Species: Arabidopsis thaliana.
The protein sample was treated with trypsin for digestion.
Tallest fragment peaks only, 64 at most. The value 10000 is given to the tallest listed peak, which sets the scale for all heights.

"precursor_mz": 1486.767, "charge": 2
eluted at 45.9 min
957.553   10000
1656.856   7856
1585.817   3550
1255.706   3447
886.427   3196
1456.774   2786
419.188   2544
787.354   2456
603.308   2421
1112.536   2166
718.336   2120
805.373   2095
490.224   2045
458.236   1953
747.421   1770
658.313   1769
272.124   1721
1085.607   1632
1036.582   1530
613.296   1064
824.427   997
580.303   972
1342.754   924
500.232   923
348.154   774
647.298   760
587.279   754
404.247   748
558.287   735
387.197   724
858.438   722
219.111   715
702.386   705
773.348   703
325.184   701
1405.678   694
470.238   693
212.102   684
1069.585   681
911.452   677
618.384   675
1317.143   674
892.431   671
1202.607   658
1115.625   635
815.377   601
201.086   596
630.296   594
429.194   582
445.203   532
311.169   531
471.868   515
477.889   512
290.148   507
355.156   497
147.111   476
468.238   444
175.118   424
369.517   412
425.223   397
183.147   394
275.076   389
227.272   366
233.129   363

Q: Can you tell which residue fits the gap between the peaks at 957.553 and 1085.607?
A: The spacing of 128.054 matches glutamine (Q), whose residue mass is 128.059.

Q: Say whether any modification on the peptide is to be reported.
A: No, there is none to report.

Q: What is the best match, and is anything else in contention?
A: AFAEALDSVPMALAENSGLQPIETLSAVK - confident, 99%

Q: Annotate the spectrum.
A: 147.111: y1 +K; 404.247: y4 +SAV; 618.384: y6 +TL; 747.421: y7 +E; 957.553: y9 +PI; 1085.607: y10 +Q; 1255.706: y12 +GL; 1342.754: y13 +S; 1456.774: y14 +N; 1585.817: y15 +E; 1656.856: y16 +A; 219.111: b2 +AF; 290.148: b3 +A; 419.188: b4 +E; 490.224: b5 +A; 603.308: b6 +L; 718.336: b7 +D; 805.373: b8 +S; 787.354: b8-H2O; 886.427: b9-H2O; 201.086: int(AE); 272.124: int(AEA); 348.154: int(FAE); 429.194: int(EALD); 468.238: int(QPIE); 613.296: int(PMALAE)